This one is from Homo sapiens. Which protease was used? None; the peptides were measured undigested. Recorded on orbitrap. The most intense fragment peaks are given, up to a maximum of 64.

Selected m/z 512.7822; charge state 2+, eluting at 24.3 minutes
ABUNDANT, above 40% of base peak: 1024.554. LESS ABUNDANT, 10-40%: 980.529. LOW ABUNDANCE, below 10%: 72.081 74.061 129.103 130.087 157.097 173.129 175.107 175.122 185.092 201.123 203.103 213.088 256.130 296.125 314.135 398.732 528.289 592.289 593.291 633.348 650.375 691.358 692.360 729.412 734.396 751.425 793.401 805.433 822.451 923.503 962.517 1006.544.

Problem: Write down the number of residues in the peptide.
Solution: Number of residues: 9.

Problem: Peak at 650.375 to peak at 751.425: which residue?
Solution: A gap of 101.050 fits threonine (T), residue mass 101.048.

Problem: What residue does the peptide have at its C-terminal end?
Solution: R, that is, arginine.

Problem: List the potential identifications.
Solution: TTATTFRAR
Conf.: very high, 99%

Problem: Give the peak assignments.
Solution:
- 74.061: a1
- 175.107: a2
- 175.122: y1
- 185.092: b2-H2O
- 203.103: b2
- 256.130: b3-H2O
- 633.348: y5-NH3
- 650.375: y5
- 734.396: y6-NH3
- 751.425: y6
- 805.433: y7-NH3
- 822.451: y7
- 923.503: y8
- 1024.554: precursor

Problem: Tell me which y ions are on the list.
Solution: y1, y5, y6, y7 and y8.